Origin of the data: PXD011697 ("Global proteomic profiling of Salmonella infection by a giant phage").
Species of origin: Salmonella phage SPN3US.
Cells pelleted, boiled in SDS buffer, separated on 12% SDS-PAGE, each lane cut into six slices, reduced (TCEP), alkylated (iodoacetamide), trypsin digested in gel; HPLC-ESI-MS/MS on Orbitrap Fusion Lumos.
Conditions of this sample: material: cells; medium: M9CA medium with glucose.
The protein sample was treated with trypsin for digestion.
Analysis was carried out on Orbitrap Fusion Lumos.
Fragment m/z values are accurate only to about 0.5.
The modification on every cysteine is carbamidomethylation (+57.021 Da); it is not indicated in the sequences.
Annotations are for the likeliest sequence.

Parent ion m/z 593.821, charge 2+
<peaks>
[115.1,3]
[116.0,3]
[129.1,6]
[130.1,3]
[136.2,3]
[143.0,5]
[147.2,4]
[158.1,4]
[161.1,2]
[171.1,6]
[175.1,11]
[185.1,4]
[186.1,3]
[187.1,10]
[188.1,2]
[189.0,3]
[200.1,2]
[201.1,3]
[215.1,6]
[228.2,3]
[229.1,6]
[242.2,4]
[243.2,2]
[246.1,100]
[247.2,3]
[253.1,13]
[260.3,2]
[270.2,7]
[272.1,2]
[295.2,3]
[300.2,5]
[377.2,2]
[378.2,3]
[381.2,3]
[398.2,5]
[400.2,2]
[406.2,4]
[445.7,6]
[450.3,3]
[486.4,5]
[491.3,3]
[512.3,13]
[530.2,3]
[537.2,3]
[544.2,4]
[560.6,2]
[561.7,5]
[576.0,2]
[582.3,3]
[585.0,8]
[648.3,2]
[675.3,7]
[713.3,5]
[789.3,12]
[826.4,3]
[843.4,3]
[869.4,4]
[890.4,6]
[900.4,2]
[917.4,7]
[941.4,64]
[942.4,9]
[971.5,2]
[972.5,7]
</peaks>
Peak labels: y1+ +R 175.1, y2+ +A 246.1, y6+ 789.3, y7+ +Q 917.4, b2+ +LR 270.2, b3+ +Q 398.2, b5+ +PW[Dioxidation] 713.3, b6+ +I 826.4, b7+ +D 941.4, y1-NH3+ 158.1, y2-H2O+ 228.2, y5-NH3+ 675.3, y7-NH3+ 900.4, b2-NH3+ 253.1, b3-NH3+ 381.2, a2+ 242.2, precursor-H2O++ 585.0, b7+ M+1 942.4
Candidate peptides:
- LRQPW[Dioxidation]IDAR: 90%
Theoretical neutral mass: 1185.6255 Da
Explained intensity: 60%
Cleavages seen: 6 of 8
Stretches of unproven order: L1-R2, P4-W5